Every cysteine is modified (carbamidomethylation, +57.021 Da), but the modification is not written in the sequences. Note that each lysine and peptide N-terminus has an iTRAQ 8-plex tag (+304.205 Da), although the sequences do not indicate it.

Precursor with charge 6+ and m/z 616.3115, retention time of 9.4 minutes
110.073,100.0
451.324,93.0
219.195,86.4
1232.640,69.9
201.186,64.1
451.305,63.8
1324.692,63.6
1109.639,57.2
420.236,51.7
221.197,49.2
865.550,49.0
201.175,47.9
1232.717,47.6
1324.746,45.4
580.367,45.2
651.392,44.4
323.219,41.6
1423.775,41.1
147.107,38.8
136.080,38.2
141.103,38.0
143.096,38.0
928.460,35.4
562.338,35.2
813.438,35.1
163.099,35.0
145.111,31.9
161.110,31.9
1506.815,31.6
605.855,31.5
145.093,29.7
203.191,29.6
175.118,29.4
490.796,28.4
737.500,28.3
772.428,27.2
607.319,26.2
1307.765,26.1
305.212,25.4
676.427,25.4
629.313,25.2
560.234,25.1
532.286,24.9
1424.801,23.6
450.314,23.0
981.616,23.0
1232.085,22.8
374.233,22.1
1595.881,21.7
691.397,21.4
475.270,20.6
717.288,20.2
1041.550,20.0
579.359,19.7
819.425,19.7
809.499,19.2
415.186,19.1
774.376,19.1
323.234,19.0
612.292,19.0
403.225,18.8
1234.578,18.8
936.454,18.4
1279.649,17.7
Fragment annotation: 110.073 Imm-H, 305.212 whole tag, 451.324 y1, 490.796 b3^2+, 580.367 y2, 605.855 b5^2+, 629.313 y8-NH3^2+, 651.392 y3, 737.500 b1, 1109.639 b4, 1324.746 b6, 1423.775 b7, 1506.815 b8-H2O, 1595.881 b9
Best candidate: KQDETNVTATSNAGETYHEEEVAEK (prob. 90%)
Modifications: only the fixed ones; Chemical formula: C135[13C]21H250N41[15N]3O58; Calculated mass: 3691.8581 Da; Error: -8.9 ppm; Matched intensity: 27%; Backbone bonds with an ion: 10 of 24; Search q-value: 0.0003; Precursor neutral mass: 3691.825 Da; Order not fixed by the main ion series: Q2-D3, T8-A9, T10-V22

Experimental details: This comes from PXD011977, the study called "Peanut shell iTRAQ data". Source species: Arachis hypogaea. The sample: run type: fraction series; material: shell; extract: high-pH reversed-phase peptide fraction; itraq channels: mixed treatment conditions. Proteolysis: trypsin. Data acquired on TripleTOF 5600.